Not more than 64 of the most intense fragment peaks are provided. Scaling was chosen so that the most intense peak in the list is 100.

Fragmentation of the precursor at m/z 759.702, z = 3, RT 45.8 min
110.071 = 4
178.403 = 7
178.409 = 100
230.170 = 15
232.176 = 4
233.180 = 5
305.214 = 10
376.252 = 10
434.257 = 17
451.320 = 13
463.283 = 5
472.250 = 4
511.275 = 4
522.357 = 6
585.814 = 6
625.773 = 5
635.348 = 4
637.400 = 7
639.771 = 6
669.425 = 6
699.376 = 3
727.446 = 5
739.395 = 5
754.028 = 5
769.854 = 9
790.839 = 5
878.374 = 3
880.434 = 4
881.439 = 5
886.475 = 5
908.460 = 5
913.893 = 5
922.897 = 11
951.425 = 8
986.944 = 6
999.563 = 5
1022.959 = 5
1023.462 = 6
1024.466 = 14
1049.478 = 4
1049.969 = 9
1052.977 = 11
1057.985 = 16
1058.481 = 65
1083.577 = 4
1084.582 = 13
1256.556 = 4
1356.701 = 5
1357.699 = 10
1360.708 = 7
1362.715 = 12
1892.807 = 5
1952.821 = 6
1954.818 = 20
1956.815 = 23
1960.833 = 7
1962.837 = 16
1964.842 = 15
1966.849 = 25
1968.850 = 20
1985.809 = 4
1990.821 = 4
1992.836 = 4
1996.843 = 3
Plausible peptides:
1. [+304.2071]-ASFENNC[+57.0215]EIGC[+57.0215]FAK[+304.2071], carrying a sodium ion in place of a proton (+21.982 Da) at an undetermined site, probability 40%
Marked peaks:
305.21,whole tag
376.25,b1
451.32,y1
463.28,b2
522.36,y2
669.43,y3
739.40,b4
754.03,p-NH3^3+
769.85,y10^2+
886.48,y5
951.43,y13^2+
999.56,y6

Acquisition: The origin of the sample is Homo sapiens. Conditions of this sample: strain: HCT116; material: cell lysate; extract: soluble fraction after 48-58 °C heat gradient; multiplexed treatments: water control, O-acetyl-ADP-ribose, ADP-ribose, nicotinamide, NAD, AMP (1 mM each). enzyme=trypsin. The measurements used Orbitrap Fusion Lumos as the mass spectrometer and HCD for fragmentation.